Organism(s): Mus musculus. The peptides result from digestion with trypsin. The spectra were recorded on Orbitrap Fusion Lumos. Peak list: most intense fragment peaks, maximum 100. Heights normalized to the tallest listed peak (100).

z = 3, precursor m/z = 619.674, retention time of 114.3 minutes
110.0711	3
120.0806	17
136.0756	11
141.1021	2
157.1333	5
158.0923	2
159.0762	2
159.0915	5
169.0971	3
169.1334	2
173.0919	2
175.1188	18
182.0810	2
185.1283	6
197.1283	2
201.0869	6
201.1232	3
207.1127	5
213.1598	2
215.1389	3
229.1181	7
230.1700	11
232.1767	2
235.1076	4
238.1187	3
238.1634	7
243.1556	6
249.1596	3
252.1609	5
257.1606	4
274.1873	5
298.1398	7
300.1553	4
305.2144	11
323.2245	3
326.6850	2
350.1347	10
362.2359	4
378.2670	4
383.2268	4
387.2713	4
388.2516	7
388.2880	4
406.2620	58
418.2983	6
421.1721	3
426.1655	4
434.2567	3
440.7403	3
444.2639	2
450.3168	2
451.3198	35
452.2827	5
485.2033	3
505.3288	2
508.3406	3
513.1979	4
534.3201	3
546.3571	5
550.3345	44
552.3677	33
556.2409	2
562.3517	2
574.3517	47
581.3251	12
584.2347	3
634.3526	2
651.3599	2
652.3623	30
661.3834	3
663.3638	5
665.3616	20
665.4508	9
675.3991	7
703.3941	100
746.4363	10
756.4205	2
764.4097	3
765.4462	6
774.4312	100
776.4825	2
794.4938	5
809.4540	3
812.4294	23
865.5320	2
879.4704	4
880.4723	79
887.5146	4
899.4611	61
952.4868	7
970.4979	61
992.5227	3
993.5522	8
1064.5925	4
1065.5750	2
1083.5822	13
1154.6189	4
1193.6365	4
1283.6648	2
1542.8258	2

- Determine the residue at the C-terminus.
  Arginine (R)

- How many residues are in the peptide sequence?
  Peptide length = 14 residues.

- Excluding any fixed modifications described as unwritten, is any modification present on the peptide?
  Yes, it bears a TMTpro tag on the N-terminus.

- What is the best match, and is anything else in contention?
  (+304.21)-TPAEALASFDYIVR - confident

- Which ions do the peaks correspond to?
  120.0806,F immonium
136.0756,Y immonium
141.1021,internal PA-CO
157.1333,internal AL-CO
158.0923,y1-NH3
159.0762,internal AS
169.0971,internal PA
173.0919,internal AE-CO
175.1188,y1
185.1283,internal AL
201.0869,internal AE
207.1127,internal SF-CO
213.1598,internal IV
235.1076,internal SF
257.1606,y2-NH3
274.1873,y2
298.1398,internal PAE
305.2144,intact tag
350.1347,internal SFD
378.2670,a1
387.2713,y3
406.2620,b1
421.1721,internal ASFD
426.1655,internal FDY
513.1979,internal SFDY
546.3571,a3
550.3345,y4
574.3517,b3
665.3616,y5
675.3991,a4
703.3941,b4
746.4363,a5
756.4205,b5-H2O
774.4312,b5
812.4294,y6
887.5146,b6
899.4611,y7
952.4868,y8-H2O
970.4979,y8
1065.5750,y9-H2O
1083.5822,y9
1154.6189,y10
1283.6648,y11
Another precursor seems to contribute: (+304.21)-FEALDLAELTK(+304.21) [z=3] - y1 451.3198, y2 552.3677, b2 581.3251, b3 652.3623, y3 665.4508, b4 765.4462, y4 794.4938, y5 865.5320, b5 880.4723, b6 993.5522, b7 1064.5925, b8 1193.6365